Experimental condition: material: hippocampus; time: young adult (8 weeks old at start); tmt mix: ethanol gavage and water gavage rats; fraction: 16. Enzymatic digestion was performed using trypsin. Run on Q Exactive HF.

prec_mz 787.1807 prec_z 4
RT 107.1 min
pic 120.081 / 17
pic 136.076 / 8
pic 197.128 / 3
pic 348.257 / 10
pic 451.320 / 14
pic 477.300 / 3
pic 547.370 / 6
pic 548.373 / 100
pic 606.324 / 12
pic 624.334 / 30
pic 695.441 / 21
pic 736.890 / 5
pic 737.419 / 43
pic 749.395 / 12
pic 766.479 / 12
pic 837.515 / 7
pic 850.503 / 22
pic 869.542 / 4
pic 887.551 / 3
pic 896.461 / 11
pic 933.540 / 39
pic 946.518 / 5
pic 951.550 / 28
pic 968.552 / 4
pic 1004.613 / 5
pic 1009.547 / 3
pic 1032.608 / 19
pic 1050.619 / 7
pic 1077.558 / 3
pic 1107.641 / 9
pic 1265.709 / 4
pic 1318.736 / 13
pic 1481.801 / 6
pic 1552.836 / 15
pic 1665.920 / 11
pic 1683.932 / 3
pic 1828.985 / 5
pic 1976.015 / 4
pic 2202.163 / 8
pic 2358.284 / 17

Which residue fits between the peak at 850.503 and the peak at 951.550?
The gap is 101.047, which matches threonine (T), residue mass 101.048.

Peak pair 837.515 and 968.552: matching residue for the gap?
The residue mass of methionine (M) is 131.040, which matches the gap of 131.037.

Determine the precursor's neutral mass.
Applying (m/z − 1.00728) × 4 yields 3144.694 Da.

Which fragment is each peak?
- y1 +K(+304.21), 451.320
- y2 +P, 548.373
- y3 +F, 695.441
- y4 +A, 766.479
- y5 +A, 837.515
- y6 +M, 968.552
- b2 +(+304.21)-AT, 477.300
- b3 +M(+15.99), 624.334
- b4 +L, 737.419
- b5 +L, 850.503
- b6 +T, 951.550
- b7 +V, 1050.619
- b8 +G, 1107.641
- b10 +GT, 1265.709
- b14, 1683.932
- b3-18, 606.324
- b6-64, 887.551
- b6-18, 933.540
- b7-18, 1032.608
- b11-18, 1318.736
- b12-18, 1481.801
- b13-18, 1552.836
- b14-18, 1665.920
- b15-18, 1828.985
- b16-18, 1976.015
- a1, 348.257
- imm. F, 120.081
- imm. Y, 136.076

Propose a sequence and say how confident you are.
(+304.21)-ATM(+15.99)LLTVGGTAYAIYM(+15.99)LAMAAFPK(+304.21)
Confidence in the match: 0.95